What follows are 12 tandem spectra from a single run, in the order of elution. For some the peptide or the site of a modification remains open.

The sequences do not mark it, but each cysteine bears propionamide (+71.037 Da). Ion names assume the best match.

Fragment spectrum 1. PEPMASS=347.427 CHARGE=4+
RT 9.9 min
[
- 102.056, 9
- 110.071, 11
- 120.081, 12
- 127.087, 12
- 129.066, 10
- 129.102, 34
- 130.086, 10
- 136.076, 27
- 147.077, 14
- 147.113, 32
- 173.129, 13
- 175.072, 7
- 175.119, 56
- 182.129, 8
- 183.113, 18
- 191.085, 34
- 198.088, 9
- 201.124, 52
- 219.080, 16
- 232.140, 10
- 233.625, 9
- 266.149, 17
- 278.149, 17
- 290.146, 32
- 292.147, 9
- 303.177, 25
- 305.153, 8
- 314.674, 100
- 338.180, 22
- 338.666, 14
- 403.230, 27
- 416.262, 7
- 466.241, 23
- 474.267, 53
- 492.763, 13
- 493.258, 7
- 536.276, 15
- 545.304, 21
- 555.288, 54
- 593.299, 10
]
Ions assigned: {"y1": 147.113, "y8 2+": 492.763, "y9 2+": 536.276, "y1-H2O": 129.102, "y1-NH3": 130.086, "a2": 201.124, "imm(E)": 102.056, "imm(H)": 110.071}
Peptide call: DLSSSEKQEHVK
Estimated confidence: 90%
Lower-ranked matches: -

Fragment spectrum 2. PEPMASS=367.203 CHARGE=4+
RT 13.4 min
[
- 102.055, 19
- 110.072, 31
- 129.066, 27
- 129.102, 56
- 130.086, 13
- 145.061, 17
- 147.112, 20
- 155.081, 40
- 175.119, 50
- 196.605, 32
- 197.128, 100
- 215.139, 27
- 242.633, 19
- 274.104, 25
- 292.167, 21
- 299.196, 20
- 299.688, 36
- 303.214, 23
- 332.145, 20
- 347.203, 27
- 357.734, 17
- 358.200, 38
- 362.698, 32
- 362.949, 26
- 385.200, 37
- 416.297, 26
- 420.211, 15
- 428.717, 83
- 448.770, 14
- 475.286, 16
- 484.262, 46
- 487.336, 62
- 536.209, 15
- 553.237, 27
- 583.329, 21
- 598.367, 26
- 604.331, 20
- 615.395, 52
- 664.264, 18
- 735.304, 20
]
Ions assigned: {"y1": 175.119, "y2": 303.214, "y3": 416.297, "y4": 487.336, "y5": 615.395, "y6 2+": 357.734, "y10 2+": 583.329, "y10 4+": 292.167, "b5": 553.237, "y5-NH3": 598.367, "y5-NH3 2+": 299.688, "y8-NH3 2+": 448.770, "b5-NH3": 536.209, "b6-NH3": 664.264, "b6-H2O 2+": 332.145, "b7-NH3": 735.304, "prec-H2O 4+": 362.698, "prec-NH3 4+": 362.949, "imm(H)": 110.072}
Peptide call: QATHDQAVQALKR
Estimated confidence: 99%
Lower-ranked matches: -

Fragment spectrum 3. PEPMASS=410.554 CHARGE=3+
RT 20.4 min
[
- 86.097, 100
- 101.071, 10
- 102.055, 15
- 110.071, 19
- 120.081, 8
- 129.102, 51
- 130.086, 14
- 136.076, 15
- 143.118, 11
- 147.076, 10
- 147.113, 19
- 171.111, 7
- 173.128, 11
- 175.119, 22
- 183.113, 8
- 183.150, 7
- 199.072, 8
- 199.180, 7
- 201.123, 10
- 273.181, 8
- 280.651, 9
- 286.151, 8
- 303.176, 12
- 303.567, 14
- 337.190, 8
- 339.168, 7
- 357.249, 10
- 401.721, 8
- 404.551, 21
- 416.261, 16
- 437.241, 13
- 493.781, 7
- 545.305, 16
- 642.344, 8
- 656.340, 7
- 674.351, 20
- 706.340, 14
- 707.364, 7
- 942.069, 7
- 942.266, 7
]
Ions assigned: {"y1": 175.119, "y2": 303.176, "y3": 416.261, "y4": 545.305, "y5": 674.351, "y6 2+": 401.721, "y7 2+": 437.241, "y8 2+": 493.781, "y2-NH3": 286.151, "y5-H2O": 656.340, "b3-H2O": 339.168, "a1": 101.071, "prec-H2O 3+": 404.551, "imm(L/I)": 86.097, "imm(E)": 102.055}
Peptide call: QDLAKEEIQR
Estimated confidence: 99%
Lower-ranked matches: -

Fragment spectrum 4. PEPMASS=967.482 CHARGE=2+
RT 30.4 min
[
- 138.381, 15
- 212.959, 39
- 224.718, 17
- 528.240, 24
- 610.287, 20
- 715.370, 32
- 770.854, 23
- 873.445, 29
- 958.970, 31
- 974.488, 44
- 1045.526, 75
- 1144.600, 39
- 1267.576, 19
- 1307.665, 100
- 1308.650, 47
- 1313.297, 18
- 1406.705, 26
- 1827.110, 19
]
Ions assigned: {"y6": 715.370, "y8": 873.445, "y9": 974.488, "y10": 1045.526, "y11": 1144.600, "y12": 1307.665, "y13": 1406.705, "b5": 528.240, "b6-NH3": 610.287, "prec-NH3 2+": 958.970}
Peptide call: AVDNQVYVATASPARDEK
Estimated confidence: 90%
Lower-ranked matches: -

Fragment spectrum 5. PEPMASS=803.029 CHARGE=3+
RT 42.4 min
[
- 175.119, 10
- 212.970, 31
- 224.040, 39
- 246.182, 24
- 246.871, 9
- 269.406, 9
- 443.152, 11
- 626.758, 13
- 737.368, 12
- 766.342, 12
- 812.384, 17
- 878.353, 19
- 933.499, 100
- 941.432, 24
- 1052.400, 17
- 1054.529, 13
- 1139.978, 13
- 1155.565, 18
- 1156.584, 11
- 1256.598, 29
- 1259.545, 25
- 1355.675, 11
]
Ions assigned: {"y2": 246.182, "y7": 812.384, "y8": 941.432, "y9": 1054.529, "y10": 1155.565, "y11": 1256.598, "y12": 1355.675, "y19 2+": 1139.978, "b7": 878.353, "b8": 1052.400, "b10 2+": 626.758, "y6-H2O": 737.368}
Peptide call: KNEDDFECVTTLEGHENEVK
Estimated confidence: 90%
Lower-ranked matches: -

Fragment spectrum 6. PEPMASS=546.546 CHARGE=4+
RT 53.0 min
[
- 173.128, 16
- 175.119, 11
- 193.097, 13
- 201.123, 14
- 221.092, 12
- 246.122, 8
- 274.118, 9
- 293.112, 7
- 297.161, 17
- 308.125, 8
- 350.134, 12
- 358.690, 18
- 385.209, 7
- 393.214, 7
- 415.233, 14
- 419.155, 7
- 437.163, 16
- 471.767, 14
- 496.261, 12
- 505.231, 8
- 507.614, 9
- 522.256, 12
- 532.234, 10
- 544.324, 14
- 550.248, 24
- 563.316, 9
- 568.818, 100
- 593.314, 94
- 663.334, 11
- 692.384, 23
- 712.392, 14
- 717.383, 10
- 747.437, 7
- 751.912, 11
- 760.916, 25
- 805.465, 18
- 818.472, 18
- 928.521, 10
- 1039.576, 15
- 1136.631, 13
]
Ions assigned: {"y1": 175.119, "y4": 496.261, "y5": 593.314, "y5 2+": 297.161, "y6": 692.384, "y7": 805.465, "y8 2+": 471.767, "y9": 1039.576, "y10": 1136.631, "y10 2+": 568.818, "y13 2+": 712.392, "y14 2+": 760.916, "y14 3+": 507.614, "b2": 201.123, "b5": 550.248, "b6": 663.334, "y14-H2O 2+": 751.912, "b5-H2O": 532.234, "a2": 173.128, "a5": 522.256, "internal GY-CO": 193.097, "internal GY": 221.092, "internal YE": 293.112, "internal SGY": 308.125, "internal GYE": 350.134, "internal LPSS": 385.209, "internal SGYE": 437.163, "internal PPHLV": 544.324}
Peptide call: LSGYELPSSLPPHLVPPSHR
Estimated confidence: 99%
Lower-ranked matches: -

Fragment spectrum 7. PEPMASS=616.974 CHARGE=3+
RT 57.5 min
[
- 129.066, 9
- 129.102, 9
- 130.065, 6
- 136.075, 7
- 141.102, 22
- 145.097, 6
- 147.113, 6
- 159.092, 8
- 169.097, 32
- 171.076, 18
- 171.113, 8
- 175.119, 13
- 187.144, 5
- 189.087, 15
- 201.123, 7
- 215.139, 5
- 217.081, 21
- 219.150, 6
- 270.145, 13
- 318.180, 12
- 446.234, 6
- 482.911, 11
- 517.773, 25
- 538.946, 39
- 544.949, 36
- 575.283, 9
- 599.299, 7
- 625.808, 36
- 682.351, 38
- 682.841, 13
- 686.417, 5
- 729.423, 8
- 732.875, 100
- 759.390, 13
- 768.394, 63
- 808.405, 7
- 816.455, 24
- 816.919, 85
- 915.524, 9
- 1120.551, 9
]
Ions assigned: {"y1": 175.119, "y8 2+": 517.773, "y9 2+": 575.283, "y10 2+": 625.808, "y11 2+": 682.351, "y12 2+": 732.875, "y13 2+": 768.394, "y14 2+": 816.919, "y14 3+": 544.949, "b2": 217.081, "b6": 599.299, "y13-H2O 2+": 759.390, "y14-NH3 2+": 808.405, "a2": 189.087, "internal PA-CO": 141.102, "internal PA": 169.097, "internal TL-CO": 187.144, "internal TL": 215.139, "internal PAT": 270.145}
Peptide call: TDPATLTDEEINRFAR
Estimated confidence: 99%
Lower-ranked matches: -

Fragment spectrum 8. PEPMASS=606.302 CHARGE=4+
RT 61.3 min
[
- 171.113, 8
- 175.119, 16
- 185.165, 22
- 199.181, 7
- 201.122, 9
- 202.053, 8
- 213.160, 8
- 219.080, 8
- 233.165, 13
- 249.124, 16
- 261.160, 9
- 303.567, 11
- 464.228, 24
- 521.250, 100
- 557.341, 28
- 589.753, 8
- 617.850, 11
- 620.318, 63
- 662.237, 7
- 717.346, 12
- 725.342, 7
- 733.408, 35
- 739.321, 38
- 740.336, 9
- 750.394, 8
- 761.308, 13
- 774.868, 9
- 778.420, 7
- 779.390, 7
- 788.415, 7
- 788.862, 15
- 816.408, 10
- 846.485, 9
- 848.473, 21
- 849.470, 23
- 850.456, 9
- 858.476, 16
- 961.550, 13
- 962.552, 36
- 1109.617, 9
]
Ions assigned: {"y1": 175.119, "y4": 464.228, "y5": 521.250, "y6": 620.318, "y7": 733.408, "y8": 846.485, "b2": 219.080, "b7": 761.308, "b11 2+": 589.753, "b14 2+": 739.321, "b15 2+": 788.862, "internal IG": 171.113, "internal VI-CO": 185.165, "internal VI": 213.160}
Peptide call: AM[+15.9949]QDAEVSKSDIGEVILVGGMTR
Estimated confidence: 99%
Lower-ranked matches: -

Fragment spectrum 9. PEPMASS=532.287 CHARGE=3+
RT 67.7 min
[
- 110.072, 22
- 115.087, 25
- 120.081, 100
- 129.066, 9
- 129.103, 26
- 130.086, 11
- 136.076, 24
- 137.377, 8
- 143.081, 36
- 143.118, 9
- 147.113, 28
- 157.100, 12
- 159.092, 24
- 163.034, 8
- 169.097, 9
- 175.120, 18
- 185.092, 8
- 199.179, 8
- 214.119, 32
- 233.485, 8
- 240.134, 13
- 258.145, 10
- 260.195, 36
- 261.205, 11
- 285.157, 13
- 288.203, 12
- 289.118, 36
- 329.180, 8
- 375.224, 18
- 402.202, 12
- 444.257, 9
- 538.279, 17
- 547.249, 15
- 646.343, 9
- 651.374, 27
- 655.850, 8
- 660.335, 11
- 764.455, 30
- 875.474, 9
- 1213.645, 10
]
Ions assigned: {"y1": 147.113, "y2": 260.195, "y3": 375.224, "y4": 538.279, "y5": 651.374, "y6": 764.455, "y10": 1213.645, "y11 2+": 655.850, "b2": 143.081, "b3": 214.119, "b4": 285.157, "y1-H2O": 129.103, "y1-NH3": 130.086, "y7-NH3": 875.474, "a2": 115.087, "internal AP": 169.097, "internal PS": 185.092, "internal AAP": 240.134, "internal PSSFQ": 547.249, "internal PSSFQL": 660.335, "imm(F)": 120.081, "imm(Y)": 136.076}
Peptide call: AAAAPSSFQLLYDLK
Estimated confidence: 99%
Lower-ranked matches: -

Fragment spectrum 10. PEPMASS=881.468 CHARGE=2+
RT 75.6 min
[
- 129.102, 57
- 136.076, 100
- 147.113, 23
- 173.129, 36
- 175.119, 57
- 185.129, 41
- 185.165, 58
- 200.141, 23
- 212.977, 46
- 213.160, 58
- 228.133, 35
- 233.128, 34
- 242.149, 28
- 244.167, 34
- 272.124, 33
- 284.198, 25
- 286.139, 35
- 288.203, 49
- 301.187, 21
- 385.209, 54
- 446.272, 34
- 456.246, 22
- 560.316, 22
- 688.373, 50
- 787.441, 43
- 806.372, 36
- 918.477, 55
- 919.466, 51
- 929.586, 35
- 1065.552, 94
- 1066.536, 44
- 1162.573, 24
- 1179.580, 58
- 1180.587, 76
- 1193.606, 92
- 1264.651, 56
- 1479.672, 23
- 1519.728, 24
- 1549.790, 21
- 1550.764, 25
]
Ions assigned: {"y1": 175.119, "y4": 446.272, "y5": 560.316, "y6": 688.373, "y7": 787.441, "y8": 918.477, "y9": 1065.552, "y10": 1193.606, "y11": 1264.651, "y14": 1549.790, "b2": 213.160, "b4": 385.209, "a2": 185.165, "internal LA": 185.129, "internal VQ-CO": 200.141, "internal VQ": 228.133, "internal VGD": 272.124, "internal GDL": 286.139}
Peptide call: IVGDLAQFMVQNGLTR
Estimated confidence: 99%
Lower-ranked matches: -

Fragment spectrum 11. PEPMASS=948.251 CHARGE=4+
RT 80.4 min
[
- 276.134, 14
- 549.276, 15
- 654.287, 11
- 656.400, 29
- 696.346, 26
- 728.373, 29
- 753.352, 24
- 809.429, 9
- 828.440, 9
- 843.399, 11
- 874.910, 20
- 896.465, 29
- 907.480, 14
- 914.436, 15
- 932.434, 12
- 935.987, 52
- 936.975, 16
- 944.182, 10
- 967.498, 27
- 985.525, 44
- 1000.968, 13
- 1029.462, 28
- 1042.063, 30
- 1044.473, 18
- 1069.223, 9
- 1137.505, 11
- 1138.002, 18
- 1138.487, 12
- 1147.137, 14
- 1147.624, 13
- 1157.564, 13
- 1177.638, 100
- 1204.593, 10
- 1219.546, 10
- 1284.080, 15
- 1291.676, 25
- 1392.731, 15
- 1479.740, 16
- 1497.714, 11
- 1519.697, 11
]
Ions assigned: {"y6": 656.400, "y14 2+": 828.440, "y16 2+": 907.480, "y17 2+": 935.987, "y18 2+": 985.525, "y19 2+": 1042.063, "y21 2+": 1147.137, "b13": 1497.714}
Peptide call: ELLTEFGYKGEETPIIVGSALCALEQRDPELGLK
Estimated confidence: 60%
Lower-ranked matches: -

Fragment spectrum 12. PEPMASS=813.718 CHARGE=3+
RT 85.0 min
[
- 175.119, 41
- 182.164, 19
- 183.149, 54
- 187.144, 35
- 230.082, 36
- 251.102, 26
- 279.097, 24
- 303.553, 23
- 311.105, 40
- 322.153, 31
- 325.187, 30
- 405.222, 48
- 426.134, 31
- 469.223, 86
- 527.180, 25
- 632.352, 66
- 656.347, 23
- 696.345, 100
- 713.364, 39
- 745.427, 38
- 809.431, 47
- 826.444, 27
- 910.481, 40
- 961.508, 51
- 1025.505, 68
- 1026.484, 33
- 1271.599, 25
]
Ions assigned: {"y1": 175.119, "y2": 322.153, "y3": 469.223, "y5": 696.345, "y6": 809.431, "y6 2+": 405.222, "y7": 910.481, "y8": 1025.505, "b2": 279.097, "y5-CH4SO": 632.352, "y8-CH4SO": 961.508, "y10-CH4SO": 1271.599, "a2": 251.102, "internal YM[+15.9949]": 311.105, "internal PIN": 325.187, "internal YM[+15.9949]D": 426.134, "internal YM[+15.9949]DT": 527.180, "internal PINSML": 656.347}
Peptide call: YDPINSMLGIYM[+15.9949]DTLNIFM[+15.9949]R
Estimated confidence: 60%
Lower-ranked matches: YDPINSM[+15.9949]LGIYMDTLNIFM[+15.9949]R 30%
Positional isomers that this scan does not fully resolve.

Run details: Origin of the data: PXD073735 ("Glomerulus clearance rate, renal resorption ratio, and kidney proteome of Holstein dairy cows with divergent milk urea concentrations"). The specimen is from Bos taurus. Conditions of this sample: strain: German Holstein; material: kidney cortex and medulla; medium: total mixed ration, 15% crude protein. Digestion enzyme: trypsin. Instrument of acquisition: Q Exactive HF.